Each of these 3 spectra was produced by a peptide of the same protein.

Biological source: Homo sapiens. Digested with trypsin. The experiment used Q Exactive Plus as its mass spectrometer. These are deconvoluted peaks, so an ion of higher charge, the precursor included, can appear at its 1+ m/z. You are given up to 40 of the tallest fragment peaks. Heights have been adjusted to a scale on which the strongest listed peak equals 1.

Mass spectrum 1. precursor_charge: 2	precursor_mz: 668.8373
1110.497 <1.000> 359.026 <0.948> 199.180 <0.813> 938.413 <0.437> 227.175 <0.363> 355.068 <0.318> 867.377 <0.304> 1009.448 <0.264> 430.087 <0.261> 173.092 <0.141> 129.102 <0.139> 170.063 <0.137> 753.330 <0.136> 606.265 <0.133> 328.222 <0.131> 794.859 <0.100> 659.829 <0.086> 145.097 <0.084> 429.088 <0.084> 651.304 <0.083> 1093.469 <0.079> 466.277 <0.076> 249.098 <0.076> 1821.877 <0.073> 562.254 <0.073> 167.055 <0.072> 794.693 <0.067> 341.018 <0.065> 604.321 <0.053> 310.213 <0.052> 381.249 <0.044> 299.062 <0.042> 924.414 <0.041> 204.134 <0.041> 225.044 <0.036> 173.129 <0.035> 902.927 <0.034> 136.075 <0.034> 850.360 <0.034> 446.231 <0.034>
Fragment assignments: 204.13 is y2 +GK; 446.23 is y4 +QN; 606.27 is y5 +C(+57.02); 753.33 is y6 +F; 867.38 is y7 +N; 938.41 is y8 +A; 1009.45 is y9 +A; 1110.50 is y10 +T; 227.18 is b2 +LI; 328.22 is b3 +T; 129.10 is y1-H2O; 1093.47 is y10-NH3; 310.21 is b3-H2O; 381.25 is b4-H2O; 199.18 is a2; 659.83 is parent-H2O++; 145.10 is internal-TA-CO; 173.09 is internal-TA
Top candidate: LITAANFC(+57.02)QNGK
Estimated probability: 99%

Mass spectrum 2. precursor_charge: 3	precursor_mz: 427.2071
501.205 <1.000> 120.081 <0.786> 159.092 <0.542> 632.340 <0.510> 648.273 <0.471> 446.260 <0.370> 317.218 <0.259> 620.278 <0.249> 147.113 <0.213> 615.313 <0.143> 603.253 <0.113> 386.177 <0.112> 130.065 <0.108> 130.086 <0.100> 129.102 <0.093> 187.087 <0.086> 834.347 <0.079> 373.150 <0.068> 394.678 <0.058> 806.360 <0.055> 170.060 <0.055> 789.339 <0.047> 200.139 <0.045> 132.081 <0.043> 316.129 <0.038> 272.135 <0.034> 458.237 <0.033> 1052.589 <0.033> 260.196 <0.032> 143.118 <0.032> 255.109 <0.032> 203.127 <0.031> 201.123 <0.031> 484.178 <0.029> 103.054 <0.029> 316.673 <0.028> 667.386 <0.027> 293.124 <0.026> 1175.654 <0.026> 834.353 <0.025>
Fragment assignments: 147.11 is y1 +K; 260.20 is y2 +I; 317.22 is y3 +G; 446.26 is y4 +E; 632.34 is y5 +W; 316.67 is y5++; 272.14 is b2 +DR; 386.18 is b3 +N; 501.21 is b4 +D; 648.27 is b5 +F; 834.35 is b6 +W; 129.10 is y1-H2O; 130.09 is y1-NH3; 615.31 is y5-NH3; 255.11 is b2-NH3; 484.18 is b4-NH3; 316.13 is b5-NH3++; 620.28 is a5; 806.36 is a6; 373.15 is internal-WEG; 120.08 is imm. F; 159.09 is imm. W
Top candidate: DRNDFWEGIK
Estimated probability: 99%

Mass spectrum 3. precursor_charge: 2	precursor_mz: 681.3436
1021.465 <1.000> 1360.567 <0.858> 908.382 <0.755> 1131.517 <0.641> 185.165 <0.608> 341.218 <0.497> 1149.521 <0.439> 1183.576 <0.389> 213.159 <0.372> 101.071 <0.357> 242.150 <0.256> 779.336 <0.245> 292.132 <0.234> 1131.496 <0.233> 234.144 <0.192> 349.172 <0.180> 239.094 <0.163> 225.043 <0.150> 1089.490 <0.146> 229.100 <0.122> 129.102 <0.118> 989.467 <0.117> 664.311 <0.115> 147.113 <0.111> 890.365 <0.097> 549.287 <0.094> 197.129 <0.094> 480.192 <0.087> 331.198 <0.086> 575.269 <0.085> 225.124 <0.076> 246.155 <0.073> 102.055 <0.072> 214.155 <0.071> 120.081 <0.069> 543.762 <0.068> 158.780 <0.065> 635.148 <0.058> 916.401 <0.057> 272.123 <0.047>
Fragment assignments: 147.11 is y1 +K; 234.14 is y2 +S; 349.17 is y3 +D; 549.29 is y5 +SL; 664.31 is y6 +D; 779.34 is y7 +D; 908.38 is y8 +E; 1021.47 is y9 +L; 1149.52 is y10 +Q; 575.27 is y10++; 213.16 is b2 +VL; 341.22 is b3 +Q; 129.10 is y1-H2O; 890.37 is y8-H2O; 1131.52 is y10-H2O; 185.17 is a2; 214.16 is internal-LQ-CO; 242.15 is internal-LQ; 101.07 is imm. Q; 102.06 is imm. E
Top candidate: VLQLEDDSLDSK
Estimated probability: 99%

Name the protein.
WD repeat-containing protein 44 (WDR44, Q5JSH3).

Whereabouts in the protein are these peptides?
VLQLEDDSLDSK (74-85), LITAANFCQNGK (694-705), DRNDFWEGIK (828-837).

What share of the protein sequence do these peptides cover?
The covered part amounts to 34 of 913 residues (4%).